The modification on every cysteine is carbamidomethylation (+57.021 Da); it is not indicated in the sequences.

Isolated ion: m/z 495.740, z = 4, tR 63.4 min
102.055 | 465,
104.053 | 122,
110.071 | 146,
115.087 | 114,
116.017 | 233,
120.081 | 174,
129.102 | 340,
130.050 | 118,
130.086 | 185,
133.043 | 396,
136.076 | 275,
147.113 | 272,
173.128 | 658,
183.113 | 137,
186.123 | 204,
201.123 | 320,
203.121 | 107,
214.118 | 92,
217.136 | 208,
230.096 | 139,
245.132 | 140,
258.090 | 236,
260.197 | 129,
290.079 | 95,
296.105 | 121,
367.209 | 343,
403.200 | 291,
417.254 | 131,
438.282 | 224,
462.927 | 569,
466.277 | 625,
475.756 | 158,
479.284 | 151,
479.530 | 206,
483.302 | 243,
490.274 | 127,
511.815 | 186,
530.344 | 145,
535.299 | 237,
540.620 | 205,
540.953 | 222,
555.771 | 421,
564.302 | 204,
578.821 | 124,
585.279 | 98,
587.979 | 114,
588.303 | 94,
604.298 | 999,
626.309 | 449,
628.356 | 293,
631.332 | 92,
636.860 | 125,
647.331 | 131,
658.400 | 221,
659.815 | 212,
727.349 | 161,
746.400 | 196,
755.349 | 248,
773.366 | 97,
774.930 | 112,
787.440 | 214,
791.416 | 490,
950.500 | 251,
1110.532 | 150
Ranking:
1) EVRVCEPCYEQLNRK (high)
Mods: only the fixed ones; Intensity explained: 51%; Source protein: Hepatocyte growth factor-regulated tyrosine kinase substrate (HGS, O14964); Location: 208-222; Taxon: Homo sapiens; Neutral mass: 1978.931 Da
Interpreted peaks:
604.298: y9 2+
466.277: b4-H2O
102.055: a1
626.309: b5-H2O
555.771: y8 2+
133.043: imm. C(cam)
367.209: b3-H2O
129.102: y1-H2O
201.123: a2
403.200: y9 3+
136.076: imm. Y
147.113: y1
950.500: y7
755.349: b6-H2O
258.090: internal PC
658.400: y5
787.440: y6
659.815: y10-H2O 2+
130.086: y1-NH3
475.756: y7 2+
1110.532: y8
530.344: y4
230.096: internal PC-CO
417.254: y3
773.366: b6
290.079: internal CE

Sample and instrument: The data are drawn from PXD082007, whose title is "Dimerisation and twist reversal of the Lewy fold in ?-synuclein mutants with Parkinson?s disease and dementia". This one is from Homo sapiens. Sample conditions: material: brain; extract: sarkosyl-insoluble fraction; method: label-free LC-MS/MS, Q Exactive Plus. The protease here was trypsin. The spectra were recorded with HCD fragmentation.